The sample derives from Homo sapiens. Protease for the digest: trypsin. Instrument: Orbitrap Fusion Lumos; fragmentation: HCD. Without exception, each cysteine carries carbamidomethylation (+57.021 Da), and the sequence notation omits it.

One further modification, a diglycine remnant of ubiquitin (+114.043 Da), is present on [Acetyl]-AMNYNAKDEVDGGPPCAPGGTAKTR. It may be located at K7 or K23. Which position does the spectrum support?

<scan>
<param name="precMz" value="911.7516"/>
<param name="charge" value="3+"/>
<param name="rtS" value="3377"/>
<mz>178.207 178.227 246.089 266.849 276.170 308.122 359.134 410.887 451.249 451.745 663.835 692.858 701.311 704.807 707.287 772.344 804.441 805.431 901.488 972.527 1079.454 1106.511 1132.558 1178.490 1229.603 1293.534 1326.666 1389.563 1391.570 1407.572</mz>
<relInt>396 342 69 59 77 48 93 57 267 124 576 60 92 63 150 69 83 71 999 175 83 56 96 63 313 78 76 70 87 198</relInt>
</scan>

The peptide is [Acetyl]-AMNYNAKDEVDGGPPCAPGGTAK[GG]TR; the site is K23. y8(2+) at 451.249, y8 at 901.488 and y11 at 1229.603 will fit K23 but will not fit K7.

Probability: 0.99
Assignments: y8 (901.488); y12(2+) (663.835); y11 (1229.603); y8(2+) (451.249); b13 (1407.572); y9 (972.527); b6 (707.287); y10 (1132.558); b3 (359.134); b9 (1079.454); y7 (804.441); b11 (1293.534); y2 (276.170); y12 (1326.666); b13-H2O (1389.563)